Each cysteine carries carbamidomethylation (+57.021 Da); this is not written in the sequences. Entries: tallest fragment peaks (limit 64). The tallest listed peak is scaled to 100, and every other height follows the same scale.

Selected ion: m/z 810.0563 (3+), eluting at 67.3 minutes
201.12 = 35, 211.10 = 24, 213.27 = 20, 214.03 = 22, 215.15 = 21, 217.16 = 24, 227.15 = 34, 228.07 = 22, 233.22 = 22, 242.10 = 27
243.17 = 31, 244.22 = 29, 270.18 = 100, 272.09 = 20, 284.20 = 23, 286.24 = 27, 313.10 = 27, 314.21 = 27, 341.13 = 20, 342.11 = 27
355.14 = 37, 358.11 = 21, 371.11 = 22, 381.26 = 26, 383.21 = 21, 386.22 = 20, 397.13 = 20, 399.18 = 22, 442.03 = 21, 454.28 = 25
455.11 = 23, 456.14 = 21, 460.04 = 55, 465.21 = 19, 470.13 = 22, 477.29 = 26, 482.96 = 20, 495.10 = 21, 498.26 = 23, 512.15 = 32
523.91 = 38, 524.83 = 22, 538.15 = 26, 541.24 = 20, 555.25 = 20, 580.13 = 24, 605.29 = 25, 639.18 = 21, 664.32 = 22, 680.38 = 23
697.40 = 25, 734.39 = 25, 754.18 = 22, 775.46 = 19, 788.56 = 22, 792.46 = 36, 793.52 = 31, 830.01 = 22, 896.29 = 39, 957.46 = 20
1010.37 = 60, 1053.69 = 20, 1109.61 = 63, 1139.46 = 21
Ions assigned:
m/z 523.91: b10²⁺
m/z 541.24: y10²⁺
m/z 580.13: y5 or b11-H2O²⁺
m/z 734.39: b6
Top hit: M[Oxidation]CNQIAIAAGMIGVAEAMAYAQK
Conf.: possible, 50%

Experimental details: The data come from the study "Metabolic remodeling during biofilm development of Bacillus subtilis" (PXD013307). The sample comes from Bacillus subtilis subsp. subtilis NCIB 3610 = ATCC 6051 = DSM 10. Sample conditions: strain: NCIB 3610; material: pellicle biofilm cells; time: 28 h. The digestion used trypsin. Fragmentation was carried out by HCD. The fragment scans are low resolution (about ±0.5 m/z).